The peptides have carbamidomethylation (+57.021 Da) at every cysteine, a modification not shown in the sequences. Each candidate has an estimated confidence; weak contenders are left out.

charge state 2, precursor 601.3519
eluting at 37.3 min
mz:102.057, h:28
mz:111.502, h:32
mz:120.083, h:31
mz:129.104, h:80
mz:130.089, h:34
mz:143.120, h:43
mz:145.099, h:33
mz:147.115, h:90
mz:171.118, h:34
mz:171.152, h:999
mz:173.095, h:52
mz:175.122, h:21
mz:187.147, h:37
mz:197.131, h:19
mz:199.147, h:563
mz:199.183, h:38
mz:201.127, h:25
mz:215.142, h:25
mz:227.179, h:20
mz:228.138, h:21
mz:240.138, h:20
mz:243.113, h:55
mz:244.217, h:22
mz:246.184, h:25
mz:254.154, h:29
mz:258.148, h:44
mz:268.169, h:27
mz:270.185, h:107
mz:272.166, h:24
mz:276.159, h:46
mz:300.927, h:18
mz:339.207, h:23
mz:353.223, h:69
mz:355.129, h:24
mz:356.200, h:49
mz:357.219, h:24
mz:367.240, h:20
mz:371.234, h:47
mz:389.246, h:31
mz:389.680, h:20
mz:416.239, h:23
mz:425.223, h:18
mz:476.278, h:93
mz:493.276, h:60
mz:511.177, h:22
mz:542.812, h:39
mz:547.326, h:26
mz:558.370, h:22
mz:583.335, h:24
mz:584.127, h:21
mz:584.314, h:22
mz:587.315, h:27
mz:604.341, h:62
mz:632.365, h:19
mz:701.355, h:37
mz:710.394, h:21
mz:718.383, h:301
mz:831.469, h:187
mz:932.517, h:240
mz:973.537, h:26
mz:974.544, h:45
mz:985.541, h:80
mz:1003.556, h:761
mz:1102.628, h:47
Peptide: VVATINQSLEK - 99%
PTMs: none | Theoretical neutral mass: 1200.6714 Da | Precursor mass error: +14.8 ppm | Neutral mass: 1200.689 Da | Specificity: one end was not made by the enzyme | Order not shown by the fragments: none
Peak assignments:
171.152 a2
1003.556 y9
199.147 b2
718.383 y6
932.517 y8
831.469 y7
270.185 b3
476.278 y4
147.115 y1
129.104 y1-H2O
985.541 y9-H2O
353.223 b4-H2O
604.341 y5
493.276 y9-H2O^2
243.113 int(NQ)
173.095 int(AT)
356.200 int(INQ)
1102.628 y10
371.234 b4
276.159 y2
258.148 y2-H2O
542.812 y10-H2O^2
187.147 int(TI-CO)
701.355 y6-NH3
130.089 y1-NH3
145.099 int(AT-CO)
389.246 y3
254.154 int(VAT-H2O)
102.057 E immonium
587.315 y5-NH3
215.142 int(TI)
201.127 int(SL)
272.166 int(VAT)
416.239 y7^2
228.138 int(IN)
197.131 int(TI-H2O)

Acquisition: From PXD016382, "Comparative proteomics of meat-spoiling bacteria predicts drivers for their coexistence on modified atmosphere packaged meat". Recorded for this sample: material: bacterial cells; medium: meat simulation medium; time: exponential growth phase. Digestion protease: trypsin. Fragment spectra were generated by HCD and measured on Q Exactive HF-X.